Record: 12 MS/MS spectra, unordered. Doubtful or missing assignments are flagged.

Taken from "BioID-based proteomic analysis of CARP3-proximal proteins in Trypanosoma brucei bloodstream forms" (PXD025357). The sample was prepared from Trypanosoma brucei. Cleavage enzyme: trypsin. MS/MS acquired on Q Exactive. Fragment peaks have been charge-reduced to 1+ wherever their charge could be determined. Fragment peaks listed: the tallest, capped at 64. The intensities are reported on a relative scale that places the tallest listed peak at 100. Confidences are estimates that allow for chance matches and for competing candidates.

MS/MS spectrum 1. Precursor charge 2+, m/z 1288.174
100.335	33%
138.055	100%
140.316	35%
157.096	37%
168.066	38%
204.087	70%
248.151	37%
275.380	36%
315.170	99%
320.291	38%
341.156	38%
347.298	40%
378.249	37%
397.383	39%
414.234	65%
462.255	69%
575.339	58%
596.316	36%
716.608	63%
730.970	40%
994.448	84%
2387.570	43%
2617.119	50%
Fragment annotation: 462.26 is y4, 575.34 is y5, 157.10 is b2, 414.23 is b5
Proposed peptides: {"GVTGVINALNATQDAGEQLFLSVEK as its M+1 isotope": "55%"}

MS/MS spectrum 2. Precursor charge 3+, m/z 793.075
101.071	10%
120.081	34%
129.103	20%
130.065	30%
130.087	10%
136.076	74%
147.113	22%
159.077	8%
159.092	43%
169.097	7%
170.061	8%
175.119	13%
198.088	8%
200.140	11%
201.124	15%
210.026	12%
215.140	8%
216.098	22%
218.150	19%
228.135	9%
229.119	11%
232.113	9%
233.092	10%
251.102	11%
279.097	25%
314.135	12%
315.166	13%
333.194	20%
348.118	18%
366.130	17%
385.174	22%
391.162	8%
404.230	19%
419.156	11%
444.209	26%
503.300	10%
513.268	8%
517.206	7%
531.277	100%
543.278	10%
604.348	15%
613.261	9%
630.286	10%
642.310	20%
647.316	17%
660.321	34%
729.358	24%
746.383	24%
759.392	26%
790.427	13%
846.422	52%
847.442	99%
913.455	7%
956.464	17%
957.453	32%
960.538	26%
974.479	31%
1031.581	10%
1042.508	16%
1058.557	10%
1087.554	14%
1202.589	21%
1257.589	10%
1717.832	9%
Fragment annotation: 147.11 is y1, 218.15 is y2, 531.28 is y5, 660.32 is y6, 759.39 is y7, 846.42 is y8, 974.48 is y9, 1202.59 is y11, 647.32 is b6, 746.38 is b7, 129.10 is y1-H2O, 130.09 is y1-NH3, 200.14 is y2-H2O, 201.12 is y2-NH3, 315.17 is y3-H2O, 513.27 is y5-H2O, 642.31 is y6-H2O, 956.46 is y9-H2O, 957.45 is y9-NH3, 517.21 is b5-NH3, 630.29 is b6-NH3, 729.36 is b7-NH3, 159.08 is int. SA, 198.09 is int. TN-H2O, 216.10 is int. TN, 228.14 is int. NL, 229.12 is int. ID, 314.14 is int. PTD, 385.17 is int. PTDA, 444.21 is int. TNID, 101.07 is Q immonium, 120.08 is F immonium
Proposed peptides: {"FSANNLVVTNIDIQSVEPTDAK as its M+2 isotope": "95%", "FSANNLVVTN[+0.9840]IDIQSVEPTDAK as its M+1 isotope": "5%"}
A deamidated peptide is hard to tell from a heavier isotope of the unmodified one.

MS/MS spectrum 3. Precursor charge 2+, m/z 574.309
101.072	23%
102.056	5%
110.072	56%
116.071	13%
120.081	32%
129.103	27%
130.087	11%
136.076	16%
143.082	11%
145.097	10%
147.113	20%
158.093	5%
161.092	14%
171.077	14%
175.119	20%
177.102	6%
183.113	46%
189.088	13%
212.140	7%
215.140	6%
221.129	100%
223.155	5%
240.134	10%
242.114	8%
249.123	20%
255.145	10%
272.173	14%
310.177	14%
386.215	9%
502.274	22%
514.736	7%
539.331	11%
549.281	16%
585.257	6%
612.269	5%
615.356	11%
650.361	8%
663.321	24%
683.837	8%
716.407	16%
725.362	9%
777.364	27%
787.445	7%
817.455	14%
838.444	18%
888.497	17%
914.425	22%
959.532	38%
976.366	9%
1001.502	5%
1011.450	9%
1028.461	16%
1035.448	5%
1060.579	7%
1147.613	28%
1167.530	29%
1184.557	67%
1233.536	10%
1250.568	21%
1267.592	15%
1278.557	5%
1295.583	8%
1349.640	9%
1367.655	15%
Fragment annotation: 147.11 is y1, 310.18 is y2, 787.45 is y6, 888.50 is y7, 959.53 is y8, 1060.58 is y9, 189.09 is b2, 612.27 is b6, 725.36 is b7, 838.44 is b8, 1001.50 is b9, 129.10 is y1-H2O, 130.09 is y1-NH3, 171.08 is b2-H2O, 242.11 is b3-H2O, 161.09 is a2, 1147.61 is p, 110.07 is H immonium, 136.08 is Y immonium
Proposed peptides: {"STATGH[+57.0215]LIYK": "70%"}

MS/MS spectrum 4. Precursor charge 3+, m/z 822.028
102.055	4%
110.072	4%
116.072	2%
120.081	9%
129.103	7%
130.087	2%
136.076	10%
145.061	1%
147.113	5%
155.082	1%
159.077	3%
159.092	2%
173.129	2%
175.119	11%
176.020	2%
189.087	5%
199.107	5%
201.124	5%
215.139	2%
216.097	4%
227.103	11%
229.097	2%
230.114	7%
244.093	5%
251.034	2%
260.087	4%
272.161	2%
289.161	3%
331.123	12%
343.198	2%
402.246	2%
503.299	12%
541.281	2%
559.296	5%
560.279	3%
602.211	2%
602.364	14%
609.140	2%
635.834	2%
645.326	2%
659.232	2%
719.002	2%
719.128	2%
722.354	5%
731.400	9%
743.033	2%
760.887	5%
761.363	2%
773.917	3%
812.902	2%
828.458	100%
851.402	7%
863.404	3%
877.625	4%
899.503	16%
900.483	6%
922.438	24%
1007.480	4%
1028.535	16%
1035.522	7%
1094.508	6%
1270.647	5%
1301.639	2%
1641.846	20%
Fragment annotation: 175.12 is y1, 289.16 is y2, 402.25 is y3, 503.30 is y4, 602.36 is y5, 731.40 is y6, 828.46 is y7, 899.50 is y8, 1028.54 is y9, 216.10 is b2, 331.12 is b3, 173.13 is int. VT-CO, 199.11 is int. PE-CO, 201.12 is int. VT, 215.14 is int. TL, 227.10 is int. PE, 244.09 is int. NE, 102.06 is E immonium, 120.08 is F immonium
Proposed peptides: {"TNDAGGDGEGGFNNEEAPEVTLNR as its M+1 isotope": "90%"}

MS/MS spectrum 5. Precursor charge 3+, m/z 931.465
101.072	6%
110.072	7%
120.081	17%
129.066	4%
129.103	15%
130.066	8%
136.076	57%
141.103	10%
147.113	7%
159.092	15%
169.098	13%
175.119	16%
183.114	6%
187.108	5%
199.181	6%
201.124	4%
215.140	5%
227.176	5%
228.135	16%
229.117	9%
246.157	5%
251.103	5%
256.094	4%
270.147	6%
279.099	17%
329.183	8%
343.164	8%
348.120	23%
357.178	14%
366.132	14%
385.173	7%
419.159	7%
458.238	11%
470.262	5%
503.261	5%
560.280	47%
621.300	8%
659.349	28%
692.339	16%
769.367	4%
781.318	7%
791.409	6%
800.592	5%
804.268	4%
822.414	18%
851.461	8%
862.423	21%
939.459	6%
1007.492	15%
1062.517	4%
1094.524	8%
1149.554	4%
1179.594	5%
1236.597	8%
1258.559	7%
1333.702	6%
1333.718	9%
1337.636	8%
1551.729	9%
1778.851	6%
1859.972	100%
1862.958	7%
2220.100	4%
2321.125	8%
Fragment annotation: 147.11 is y1, 458.24 is y4, 621.30 is y5, 692.34 is y6, 791.41 is y7, 1062.52 is y10, 1149.55 is y11, 1236.60 is y12, 1337.64 is y13, 1551.73 is y15, 1778.85 is y18, 939.46 is y19(2+), 2220.10 is y23, 2321.13 is y24, 129.07 is b2, 228.14 is b3, 357.18 is b4, 470.26 is b5, 129.10 is y1-H2O, 101.07 is a2, 329.18 is a4, 343.16 is int. GVDA, 110.07 is H immonium, 136.08 is Y immonium
Proposed peptides: {"GAVEITGVDAVGGIDVTSSAEAVAYSSHK as its M+2 isotope": "99%"}

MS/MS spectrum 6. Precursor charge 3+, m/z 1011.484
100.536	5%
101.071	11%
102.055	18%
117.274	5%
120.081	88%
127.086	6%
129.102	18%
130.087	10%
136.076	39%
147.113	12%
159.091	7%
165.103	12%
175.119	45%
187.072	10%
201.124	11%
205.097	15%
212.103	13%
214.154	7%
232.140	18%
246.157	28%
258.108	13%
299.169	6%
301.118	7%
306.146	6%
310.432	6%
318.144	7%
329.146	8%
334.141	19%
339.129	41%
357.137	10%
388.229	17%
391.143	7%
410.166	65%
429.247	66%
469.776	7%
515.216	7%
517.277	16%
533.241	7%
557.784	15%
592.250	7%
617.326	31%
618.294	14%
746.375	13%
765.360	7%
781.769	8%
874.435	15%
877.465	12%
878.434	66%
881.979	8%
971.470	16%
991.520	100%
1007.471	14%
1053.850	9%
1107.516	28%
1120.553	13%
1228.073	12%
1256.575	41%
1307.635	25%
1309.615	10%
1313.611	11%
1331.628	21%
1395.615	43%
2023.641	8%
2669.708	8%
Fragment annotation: 175.12 is y1, 246.16 is y2, 388.23 is y4, 517.28 is y5, 746.38 is y7, 874.44 is y8, 1395.62 is y13, 618.29 is b6, 765.36 is b7, 878.43 is b8, 991.52 is b9, 1307.64 is b12-NH3, 258.11 is int. GEA, 299.17 is int. QLG, 329.15 is int. EAQ, 334.14 is int. FGE, 101.07 is Q immonium, 102.06 is E immonium, 120.08 is F immonium
Proposed peptides: {"FPGTNTFLIFGEAQLGDTTM[+15.9949]QTQEAAAR as its M+1 isotope": "75%", "FPGTNTFLIFGEAQ[+0.9840]LGDTTM[+15.9949]QTQEAAAR": "15%"}
A deamidated peptide is hard to tell from a heavier isotope of the unmodified one.

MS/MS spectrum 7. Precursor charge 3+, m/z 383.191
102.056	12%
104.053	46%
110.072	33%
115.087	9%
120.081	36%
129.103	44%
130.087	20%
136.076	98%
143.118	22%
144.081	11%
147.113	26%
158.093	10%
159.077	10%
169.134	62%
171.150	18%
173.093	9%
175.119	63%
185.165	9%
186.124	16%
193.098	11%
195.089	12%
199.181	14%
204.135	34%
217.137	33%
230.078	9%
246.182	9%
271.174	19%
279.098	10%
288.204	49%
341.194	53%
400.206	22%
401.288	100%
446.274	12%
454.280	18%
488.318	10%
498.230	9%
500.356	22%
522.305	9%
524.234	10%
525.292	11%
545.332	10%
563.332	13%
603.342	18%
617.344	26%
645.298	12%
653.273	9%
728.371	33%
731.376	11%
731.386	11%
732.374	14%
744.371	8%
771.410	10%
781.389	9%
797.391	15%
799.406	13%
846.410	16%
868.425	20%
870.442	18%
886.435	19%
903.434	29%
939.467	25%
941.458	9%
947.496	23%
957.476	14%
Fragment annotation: 147.11 is y1, 204.14 is y2, 341.19 is y3, 454.28 is y4, 617.34 is y5, 731.39 is y6, 846.41 is y7, 903.43 is y8, 129.10 is y1-H2O, 130.09 is y1-NH3, 186.12 is y2-H2O, 217.14 is a2, 104.05 is M immonium, 110.07 is H immonium, 136.08 is Y immonium
Proposed peptides: {"IMGN[+0.9840]NYIHGK": "65%", "IMGNN[+0.9840]YIHGK": "35%"}
Positional isomers that this scan does not fully resolve.

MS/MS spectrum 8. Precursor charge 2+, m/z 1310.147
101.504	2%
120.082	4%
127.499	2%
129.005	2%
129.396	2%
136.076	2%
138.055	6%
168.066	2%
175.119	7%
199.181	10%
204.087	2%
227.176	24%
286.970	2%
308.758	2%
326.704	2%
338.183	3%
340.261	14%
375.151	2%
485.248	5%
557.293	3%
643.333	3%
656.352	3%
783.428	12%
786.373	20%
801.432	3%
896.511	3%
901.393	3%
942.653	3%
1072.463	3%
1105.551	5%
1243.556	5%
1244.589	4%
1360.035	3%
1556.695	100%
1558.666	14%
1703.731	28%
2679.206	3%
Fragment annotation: 175.12 is y1, 338.18 is y2, 485.25 is y3, 786.37 is y6, 901.39 is y7, 1243.56 is y10, 1556.70 is y13, 1703.73 is y14, 227.18 is b2, 340.26 is b3, 801.43 is b8, 783.43 is b8-H2O, 896.51 is b9-H2O, 199.18 is a2, 375.15 is int. ASTD, 120.08 is F immonium, 136.08 is Y immonium
Proposed peptides: {"ILLASTDSLFPTDVENDATEFYR as its M+2 isotope": "99%"}

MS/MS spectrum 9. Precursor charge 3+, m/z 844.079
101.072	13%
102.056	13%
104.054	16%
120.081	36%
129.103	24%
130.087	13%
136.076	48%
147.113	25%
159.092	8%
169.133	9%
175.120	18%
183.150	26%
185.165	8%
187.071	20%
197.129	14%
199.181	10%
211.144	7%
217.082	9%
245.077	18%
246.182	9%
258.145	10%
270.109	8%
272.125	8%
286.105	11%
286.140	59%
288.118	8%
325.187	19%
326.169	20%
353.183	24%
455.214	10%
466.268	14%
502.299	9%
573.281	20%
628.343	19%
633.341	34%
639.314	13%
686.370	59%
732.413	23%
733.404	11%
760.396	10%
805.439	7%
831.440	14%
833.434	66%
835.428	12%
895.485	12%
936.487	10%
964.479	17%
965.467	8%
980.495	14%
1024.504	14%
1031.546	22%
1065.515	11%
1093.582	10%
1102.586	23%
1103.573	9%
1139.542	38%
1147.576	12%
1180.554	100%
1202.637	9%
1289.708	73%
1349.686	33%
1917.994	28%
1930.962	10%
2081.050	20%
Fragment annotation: 147.11 is y1, 246.18 is y2, 502.30 is y4, 633.34 is y5, 732.41 is y6, 895.49 is y7, 1024.50 is y8, 1139.54 is y9, 1349.69 is y11, 573.28 is b5, 686.37 is b6, 833.43 is b7, 964.48 is b8, 1065.52 is b9, 1180.55 is b10, 639.31 is b11(2+), 129.10 is y1-H2O, 130.09 is y1-NH3, 805.44 is a7, 936.49 is a8, 183.15 is int. PI-CO, 211.14 is int. PI, 217.08 is int. TD, 245.08 is int. DE, 455.21 is int. PIDE, 101.07 is Q immonium, 102.06 is E immonium, 104.05 is M immonium, 120.08 is F immonium, 136.08 is Y immonium
Proposed peptides: {"RGMEVLFMTDPIDEYVMQQVK as its M+1 isotope": "99%"}

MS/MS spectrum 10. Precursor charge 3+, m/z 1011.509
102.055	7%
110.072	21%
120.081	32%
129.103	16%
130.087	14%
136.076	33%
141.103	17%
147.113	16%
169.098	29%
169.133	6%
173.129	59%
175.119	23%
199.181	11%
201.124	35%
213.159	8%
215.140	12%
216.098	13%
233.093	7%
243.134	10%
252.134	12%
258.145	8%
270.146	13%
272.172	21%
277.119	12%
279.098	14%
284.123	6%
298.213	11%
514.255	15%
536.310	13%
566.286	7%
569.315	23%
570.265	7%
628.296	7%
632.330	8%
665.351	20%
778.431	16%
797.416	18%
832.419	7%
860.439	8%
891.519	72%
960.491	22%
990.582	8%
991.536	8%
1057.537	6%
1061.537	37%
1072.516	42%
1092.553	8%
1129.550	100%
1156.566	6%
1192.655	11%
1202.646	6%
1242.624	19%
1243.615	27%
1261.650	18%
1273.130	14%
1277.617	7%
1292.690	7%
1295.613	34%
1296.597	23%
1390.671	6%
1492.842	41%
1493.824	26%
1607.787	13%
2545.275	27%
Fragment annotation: 175.12 is y1, 569.32 is y5, 797.42 is y7, 960.49 is y8, 1061.54 is y9, 1261.65 is y11, 1607.79 is y15, 279.10 is b2, 252.13 is int. PAT-H2O, 258.15 is int. TGV, 270.15 is int. PAT, 284.12 is int. DPA, 102.06 is E immonium, 110.07 is H immonium, 120.08 is F immonium, 136.08 is Y immonium
Proposed peptides: {"YDPATSTLNFSIISSTASLTYEVHTGVR as its M+2 isotope": "80%", "YDPATSTLN[+0.9840]FSIISSTASLTYEVHTGVR as its M+1 isotope": "10%"}
A deamidated peptide is hard to tell from a heavier isotope of the unmodified one.

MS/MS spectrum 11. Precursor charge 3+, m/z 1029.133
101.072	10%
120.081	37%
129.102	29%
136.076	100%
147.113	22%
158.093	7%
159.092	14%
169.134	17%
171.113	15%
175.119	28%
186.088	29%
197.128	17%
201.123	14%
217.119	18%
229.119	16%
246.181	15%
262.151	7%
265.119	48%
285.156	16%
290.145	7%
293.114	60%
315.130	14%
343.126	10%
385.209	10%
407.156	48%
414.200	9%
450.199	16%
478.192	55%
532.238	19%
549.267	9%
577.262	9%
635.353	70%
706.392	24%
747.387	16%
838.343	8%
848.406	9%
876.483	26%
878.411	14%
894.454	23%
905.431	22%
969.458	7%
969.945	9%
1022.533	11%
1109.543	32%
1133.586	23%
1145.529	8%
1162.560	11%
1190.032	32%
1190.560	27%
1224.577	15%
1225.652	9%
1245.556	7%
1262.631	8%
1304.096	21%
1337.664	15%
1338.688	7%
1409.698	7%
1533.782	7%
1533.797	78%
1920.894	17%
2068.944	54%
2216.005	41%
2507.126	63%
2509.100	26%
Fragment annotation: 147.11 is y1, 246.18 is y2, 747.39 is y7, 894.45 is y8, 848.41 is y15(2+), 905.43 is y16(2+), 969.46 is y17(2+), 2068.94 is y18, 2216.01 is y19, 1190.03 is y20(2+), 1304.10 is y22(2+), 293.11 is b2, 407.16 is b3, 478.19 is b4, 577.26 is b5, 129.10 is y1-H2O, 1133.59 is y10-H2O, 1262.63 is y11-H2O, 1920.89 is y17-NH3, 1245.56 is y21-H2O(2+), 265.12 is a2, 450.20 is a4, 549.27 is a5, 158.09 is int. NA-CO, 171.11 is int. AV, 186.09 is int. NA, 201.12 is int. VE-CO, 229.12 is int. VE, 285.16 is int. NAV, 315.13 is int. ENA, 414.20 is int. ENAV, 101.07 is Q immonium, 120.08 is F immonium, 136.08 is Y immonium
Proposed peptides: {"YENAVEYFMQNTAENEEKFSGEDIVK as its M+1 isotope": "99%"}

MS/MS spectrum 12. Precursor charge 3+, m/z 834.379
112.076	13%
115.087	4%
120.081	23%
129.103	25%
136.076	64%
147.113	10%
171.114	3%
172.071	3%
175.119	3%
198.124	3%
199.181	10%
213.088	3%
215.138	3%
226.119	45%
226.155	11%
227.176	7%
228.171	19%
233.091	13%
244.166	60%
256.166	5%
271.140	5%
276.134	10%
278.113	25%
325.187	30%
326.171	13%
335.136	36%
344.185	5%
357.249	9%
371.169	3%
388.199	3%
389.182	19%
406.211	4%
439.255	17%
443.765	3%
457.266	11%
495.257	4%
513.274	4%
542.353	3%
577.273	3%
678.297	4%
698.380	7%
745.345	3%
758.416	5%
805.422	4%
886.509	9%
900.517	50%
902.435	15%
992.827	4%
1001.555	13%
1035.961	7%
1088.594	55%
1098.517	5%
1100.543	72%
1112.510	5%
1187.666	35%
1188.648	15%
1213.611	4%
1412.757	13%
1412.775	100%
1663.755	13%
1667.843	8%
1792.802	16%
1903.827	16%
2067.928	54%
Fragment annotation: 147.11 is y1, 244.17 is y2, 357.25 is y3, 758.42 is y7, 886.51 is y8, 443.77 is y8(2+), 1001.56 is y9, 1663.76 is y14, 1792.80 is y15, 2067.93 is y17, 1112.51 is y19(2+), 278.11 is b2, 335.14 is b3, 129.10 is y1-H2O, 226.16 is y2-H2O, 1903.83 is y16-NH3, 271.14 is int. NGV, 120.08 is F immonium, 136.08 is Y immonium
Proposed peptides: {"YNGVFQEC[+57.0215]C[+57.0215]QAE[+14.0157]DKGAC[+57.0215]LLPK": "75%", "YNGVFQE[+14.0157]C[+57.0215]C[+57.0215]QAEDKGAC[+57.0215]LLPK": "5%"}
Positional isomers that this scan does not fully resolve.